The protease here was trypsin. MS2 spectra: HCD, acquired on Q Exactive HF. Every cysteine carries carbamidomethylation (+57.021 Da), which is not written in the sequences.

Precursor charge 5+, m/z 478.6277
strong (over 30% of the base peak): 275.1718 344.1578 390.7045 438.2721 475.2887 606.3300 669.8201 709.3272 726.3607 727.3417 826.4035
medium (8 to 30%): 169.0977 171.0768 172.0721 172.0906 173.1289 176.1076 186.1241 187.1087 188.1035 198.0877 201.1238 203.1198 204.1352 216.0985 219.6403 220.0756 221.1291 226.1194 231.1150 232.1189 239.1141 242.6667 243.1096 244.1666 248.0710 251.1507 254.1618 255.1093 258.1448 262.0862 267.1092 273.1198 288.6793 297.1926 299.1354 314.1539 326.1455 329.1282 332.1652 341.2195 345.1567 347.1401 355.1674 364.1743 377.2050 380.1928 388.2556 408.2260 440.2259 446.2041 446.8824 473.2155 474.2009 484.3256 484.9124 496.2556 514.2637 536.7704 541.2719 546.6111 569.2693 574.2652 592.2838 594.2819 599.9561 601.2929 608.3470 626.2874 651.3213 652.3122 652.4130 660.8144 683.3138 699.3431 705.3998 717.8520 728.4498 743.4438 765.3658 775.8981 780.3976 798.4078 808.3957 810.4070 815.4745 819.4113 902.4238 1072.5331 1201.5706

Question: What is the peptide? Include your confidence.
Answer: AGNTFTCSVLHEGLHNHHTEK [0.99]

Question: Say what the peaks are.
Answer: 377.2050 is y3; 514.2637 is y4; 172.0906 is y4+++; 651.3213 is y5; 765.3658 is y6; 902.4238 is y7; 1072.5331 is y9; 536.7704 is y9++; 1201.5706 is y10; 601.2929 is y10++; 669.8201 is y11++; 446.8824 is y11+++; 726.3607 is y12++; 775.8981 is y13++; 819.4113 is y14++; 546.6111 is y14+++; 599.9561 is y15+++; 243.1096 is b3; 344.1578 is b4; 258.1448 is y2-H2O; 496.2556 is y4-H2O; 660.8144 is y11-H2O++; 717.8520 is y12-NH3++; 810.4070 is y14-H2O++; 326.1455 is b4-H2O; 473.2155 is b5-H2O; 474.2009 is b5-NH3; 574.2652 is b6-H2O; 255.1093 is int GNT-H2O; 273.1198 is int GNT; 329.1282 is int CSV-H2O; 347.1401 is int CSV; 380.1928 is int LHE

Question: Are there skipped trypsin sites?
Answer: No missed sites.